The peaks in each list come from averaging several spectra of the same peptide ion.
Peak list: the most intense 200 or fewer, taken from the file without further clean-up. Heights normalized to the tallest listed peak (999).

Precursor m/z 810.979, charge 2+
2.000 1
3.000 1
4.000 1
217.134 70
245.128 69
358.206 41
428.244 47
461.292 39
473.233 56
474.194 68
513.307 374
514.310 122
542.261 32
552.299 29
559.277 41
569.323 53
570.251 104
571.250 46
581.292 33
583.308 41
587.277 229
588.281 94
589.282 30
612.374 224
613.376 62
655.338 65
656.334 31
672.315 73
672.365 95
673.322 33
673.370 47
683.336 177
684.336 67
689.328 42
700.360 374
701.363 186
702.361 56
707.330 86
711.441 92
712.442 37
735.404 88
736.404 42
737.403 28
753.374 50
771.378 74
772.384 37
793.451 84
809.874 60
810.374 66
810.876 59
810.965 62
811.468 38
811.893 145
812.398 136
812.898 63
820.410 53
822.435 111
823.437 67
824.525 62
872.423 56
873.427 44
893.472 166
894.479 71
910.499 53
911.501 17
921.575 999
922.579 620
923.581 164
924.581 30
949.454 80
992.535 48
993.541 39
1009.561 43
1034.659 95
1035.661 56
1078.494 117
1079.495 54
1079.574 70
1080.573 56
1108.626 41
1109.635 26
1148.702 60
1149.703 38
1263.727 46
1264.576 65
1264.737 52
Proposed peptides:
1) MILDNLPLVVPIQR (confidence 0.99)
Mods: none; Molecular formula: C74H129N19O19S; Bonds covered: 9 of 13; Order not shown by the fragments: M1-I2, P11-R14
Ion assignments: {"513.307": "y4+", "612.374": "y5+", "711.441": "y6+", "824.525": "y7+", "921.575": "y8+", "461.292": "y8++", "1034.659": "y9+", "1148.702": "y10+", "1263.727": "y11+", "245.128": "b2+", "473.233": "b4+", "587.277": "b5+", "700.360": "b6+", "910.499": "b8+", "1009.561": "b9+", "1108.626": "b10+", "570.251": "b5-NH3+", "683.336": "b6-NH3+", "893.472": "b8-NH3+", "992.535": "b9-NH3+", "217.134": "a2+", "559.277": "a5+", "672.365": "a6+", "810.965": "p++", "514.310": "y4+ isotope", "571.250": "b5-NH3+ isotope", "588.281": "b5+ isotope", "589.282": "b5+ 2nd isotope", "613.376": "y5+ isotope", "673.370": "a6+ isotope", "684.336": "b6-NH3+ isotope", "701.363": "b6+ isotope", "702.361": "b6+ 2nd isotope", "712.442": "y6+ isotope", "811.468": "p++ isotope", "894.479": "b8-NH3+ isotope", "911.501": "b8+ isotope", "922.579": "y8+ isotope", "923.581": "y8+ 2nd isotope", "924.581": "y8+ 3rd isotope", "993.541": "b9-NH3+ isotope", "1035.661": "y9+ isotope", "1109.635": "b10+ isotope", "1149.703": "y10+ isotope", "1264.737": "y11+ isotope"}

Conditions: Taxonomy: Zea mays. MS/MS fragmentation: CID.